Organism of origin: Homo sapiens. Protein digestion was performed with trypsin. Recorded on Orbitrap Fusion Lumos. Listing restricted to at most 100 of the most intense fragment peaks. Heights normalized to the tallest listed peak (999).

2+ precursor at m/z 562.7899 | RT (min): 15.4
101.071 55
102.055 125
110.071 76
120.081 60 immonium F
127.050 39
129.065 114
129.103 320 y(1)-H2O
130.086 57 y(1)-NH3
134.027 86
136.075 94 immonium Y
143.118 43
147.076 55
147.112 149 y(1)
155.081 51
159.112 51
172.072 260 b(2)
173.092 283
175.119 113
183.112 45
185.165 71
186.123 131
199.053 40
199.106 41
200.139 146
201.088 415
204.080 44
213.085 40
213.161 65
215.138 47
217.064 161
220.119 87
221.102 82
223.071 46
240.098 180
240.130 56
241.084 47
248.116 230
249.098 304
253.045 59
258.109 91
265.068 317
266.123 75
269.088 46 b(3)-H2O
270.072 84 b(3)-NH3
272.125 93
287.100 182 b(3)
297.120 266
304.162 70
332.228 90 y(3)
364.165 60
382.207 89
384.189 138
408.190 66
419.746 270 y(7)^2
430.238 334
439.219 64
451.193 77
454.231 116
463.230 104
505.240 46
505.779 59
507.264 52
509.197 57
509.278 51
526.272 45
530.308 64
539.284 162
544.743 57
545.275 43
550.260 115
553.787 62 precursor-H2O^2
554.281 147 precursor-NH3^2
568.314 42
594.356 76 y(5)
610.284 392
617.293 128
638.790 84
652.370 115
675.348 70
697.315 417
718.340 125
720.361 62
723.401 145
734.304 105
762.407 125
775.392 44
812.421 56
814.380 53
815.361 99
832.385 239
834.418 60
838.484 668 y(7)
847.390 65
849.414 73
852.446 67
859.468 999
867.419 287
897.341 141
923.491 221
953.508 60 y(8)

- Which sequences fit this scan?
  - NGDPFYVGKK - 95%
Apparently also in the isolation window: AEAEALYQTK/2 at m/z 562.29, with b(2) 201.088, b(3) 272.125, y(4) 539.284, y(5) 652.370, y(6) 723.401, y(7) 852.446